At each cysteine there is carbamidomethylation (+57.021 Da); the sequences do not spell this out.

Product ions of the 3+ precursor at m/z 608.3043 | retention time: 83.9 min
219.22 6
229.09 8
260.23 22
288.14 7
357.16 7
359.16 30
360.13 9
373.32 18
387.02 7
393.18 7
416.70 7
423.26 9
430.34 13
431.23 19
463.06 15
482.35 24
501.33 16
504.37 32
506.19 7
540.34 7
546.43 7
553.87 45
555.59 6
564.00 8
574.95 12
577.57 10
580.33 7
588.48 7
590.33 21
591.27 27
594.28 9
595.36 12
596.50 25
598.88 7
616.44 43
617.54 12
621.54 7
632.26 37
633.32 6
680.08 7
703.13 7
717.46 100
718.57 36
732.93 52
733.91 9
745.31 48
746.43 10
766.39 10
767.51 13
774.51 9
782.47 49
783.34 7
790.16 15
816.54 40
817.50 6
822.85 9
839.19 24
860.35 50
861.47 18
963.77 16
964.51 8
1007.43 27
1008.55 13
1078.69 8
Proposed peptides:
1. CDPQMLDFVTWAVLK: very likely
Modifications: only the fixed ones
Precursor mass error: +6.4 ppm
Share of listed intensity explained: 71%
Backbone bonds with an ion: 12 of 14
Protein match: SET domain-containing protein (Tb09.211.2600, Q38DP6)
Position in protein: 8-22
Taxon: Trypanosoma brucei
Precursor neutral mass: 1821.891 Da
Residues whose order the peaks leave open: C1-D2, P3-Q4
Fragment ions: 260.23 [y2] | 359.16 [y3 or y6^2] | 373.32 [b6^2 or b3] | 430.34 [y4] | 482.35 [y8^2] | 501.33 [b4] | 504.37 [b8^2] | 553.87 [b9^2] | 595.36 [b10-H2O^2] | 596.50 [y10^2] | 616.44 [y5] | 617.54 [y5 iso1] | 632.26 [b5] | 633.32 [b5 iso1] | 717.46 [y6] | 718.57 [y6 iso1] | 732.93 [b12^2] | 745.31 [b6] | 746.43 [b6 iso1] | 774.51 [y13^2] | 782.47 [b13^2] | 816.54 [y7] | 817.50 [y7 iso1] | 839.19 [b14^2] | 860.35 [b7] | 861.47 [b7 iso1] | 1007.43 [b8] | 1008.55 [b8 iso1] | 1078.69 [y9]

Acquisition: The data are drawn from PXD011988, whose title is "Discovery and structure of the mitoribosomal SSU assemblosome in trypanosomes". Species of origin: Trypanosoma brucei brucei TREU927. The sample: strain: TREU927; material: affinity-purified mitoribosomal small subunit assembly intermediate. The proteins had been digested by trypsin. Mass spectrometer used: LTQ Orbitrap Elite. Fragment masses are of low resolution, good to about 0.5 m/z.